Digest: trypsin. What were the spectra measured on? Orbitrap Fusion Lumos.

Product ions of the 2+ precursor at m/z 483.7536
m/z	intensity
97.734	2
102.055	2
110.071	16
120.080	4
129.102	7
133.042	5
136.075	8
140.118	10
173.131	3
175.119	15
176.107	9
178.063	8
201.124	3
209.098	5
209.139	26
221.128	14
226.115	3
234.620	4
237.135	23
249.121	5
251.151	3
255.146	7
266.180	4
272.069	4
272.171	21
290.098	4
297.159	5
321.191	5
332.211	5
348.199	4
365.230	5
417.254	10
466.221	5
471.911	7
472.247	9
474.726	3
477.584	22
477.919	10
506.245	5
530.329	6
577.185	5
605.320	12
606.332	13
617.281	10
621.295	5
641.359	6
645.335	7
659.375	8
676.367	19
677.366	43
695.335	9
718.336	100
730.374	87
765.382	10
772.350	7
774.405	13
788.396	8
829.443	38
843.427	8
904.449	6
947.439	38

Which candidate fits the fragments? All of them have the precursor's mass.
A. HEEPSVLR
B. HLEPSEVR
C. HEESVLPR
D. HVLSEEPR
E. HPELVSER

HVLSEEPR (D).

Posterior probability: 0.98
Peak labels: 730.374 (y6), 829.443 (y7), 209.139 (a2), 237.135 (b2), 272.171 (y2), 110.071 (immonium H), 175.119 (y1), 695.335 (b6), 255.146 (y2-NH3), 332.211 (b3-H2O), 102.055 (immonium E)